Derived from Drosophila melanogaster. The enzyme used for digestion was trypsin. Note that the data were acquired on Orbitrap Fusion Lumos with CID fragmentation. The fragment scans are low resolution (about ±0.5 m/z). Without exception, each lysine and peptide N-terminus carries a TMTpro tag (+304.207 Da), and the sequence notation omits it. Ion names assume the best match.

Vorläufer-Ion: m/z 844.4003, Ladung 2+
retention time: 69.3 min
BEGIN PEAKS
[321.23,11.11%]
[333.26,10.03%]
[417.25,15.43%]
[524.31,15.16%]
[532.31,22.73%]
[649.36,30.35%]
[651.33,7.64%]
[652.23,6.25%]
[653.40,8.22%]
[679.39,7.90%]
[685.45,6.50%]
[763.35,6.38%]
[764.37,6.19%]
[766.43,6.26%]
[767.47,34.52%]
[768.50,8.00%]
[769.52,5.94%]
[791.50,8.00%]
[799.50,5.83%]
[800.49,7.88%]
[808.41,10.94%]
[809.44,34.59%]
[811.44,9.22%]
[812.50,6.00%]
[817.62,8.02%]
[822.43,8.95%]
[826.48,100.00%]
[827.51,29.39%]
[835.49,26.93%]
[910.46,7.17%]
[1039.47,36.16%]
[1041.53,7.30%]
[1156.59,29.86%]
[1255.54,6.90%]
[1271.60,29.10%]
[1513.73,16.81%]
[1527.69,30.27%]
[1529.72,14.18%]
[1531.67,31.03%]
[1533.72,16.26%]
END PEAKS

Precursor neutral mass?
Result 1686.786 Da; calc: (m/z − 1.00728) × 2.

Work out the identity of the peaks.
y3 417.25 | y4 532.31 | y8 1039.47 | y10 1255.54 | b4 649.36 | b5 763.35 | b6 910.46 | b7 1041.53 | b8 1156.59 | b9 1271.60 | b11 1513.73 | precursor-H2O++ 835.49

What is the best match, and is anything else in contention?
GATDNFMDDIER - firm

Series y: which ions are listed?
y3, y4, y8 and y10.

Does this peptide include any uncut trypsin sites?
No missed cleavages.

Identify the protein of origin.
T-complex protein 1 subunit theta (CCT8, Q7K3J0), residues 379 to 390.